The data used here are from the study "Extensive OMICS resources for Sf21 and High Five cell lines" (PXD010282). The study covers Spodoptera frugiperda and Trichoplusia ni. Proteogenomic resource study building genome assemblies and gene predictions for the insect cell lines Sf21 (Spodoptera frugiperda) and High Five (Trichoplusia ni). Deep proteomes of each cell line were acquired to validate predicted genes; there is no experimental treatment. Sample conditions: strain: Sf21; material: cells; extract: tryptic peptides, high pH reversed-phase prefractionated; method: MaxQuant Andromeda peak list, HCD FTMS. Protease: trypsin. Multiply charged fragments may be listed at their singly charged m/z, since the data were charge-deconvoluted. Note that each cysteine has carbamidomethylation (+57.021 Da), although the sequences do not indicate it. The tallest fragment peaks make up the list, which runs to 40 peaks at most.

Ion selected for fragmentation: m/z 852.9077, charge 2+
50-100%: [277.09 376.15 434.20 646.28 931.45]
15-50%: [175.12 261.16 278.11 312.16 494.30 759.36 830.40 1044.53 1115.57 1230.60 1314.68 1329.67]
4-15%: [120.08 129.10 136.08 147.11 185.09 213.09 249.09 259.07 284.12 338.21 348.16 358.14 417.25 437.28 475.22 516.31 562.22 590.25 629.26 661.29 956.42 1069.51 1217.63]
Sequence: M(ox)EVVDAITALPDSGDR [99%]
PTMs: oxidation on M1; Formula: C70H117N19O28S; Calculated monoisotopic mass: 1703.8036 Da; Precursor mass error: -1.6 ppm; Bond coverage: 11 of 15; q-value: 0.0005; Precursor neutral mass: 1703.801 Da; Order taken from the database: M1-E2, P11-D12, S13-D15
Peaks accounted for: 175.12 [y1], 213.09 [b2-CH4SO], 249.09 [a2], 259.07 [b2-H2O], 277.09 [b2], 312.16 [b3-CH4SO], 348.16 [a3], 358.14 [b3-H2O], 376.15 [b3], 434.20 [y4], 475.22 [b4], 590.25 [b5], 629.26 [y6-NH3], 646.28 [y6], 661.29 [b6], 759.36 [y7], 830.40 [y8], 931.45 [y9], 1044.53 [y10], 1115.57 [y11], 1230.60 [y12], 1329.67 [y13]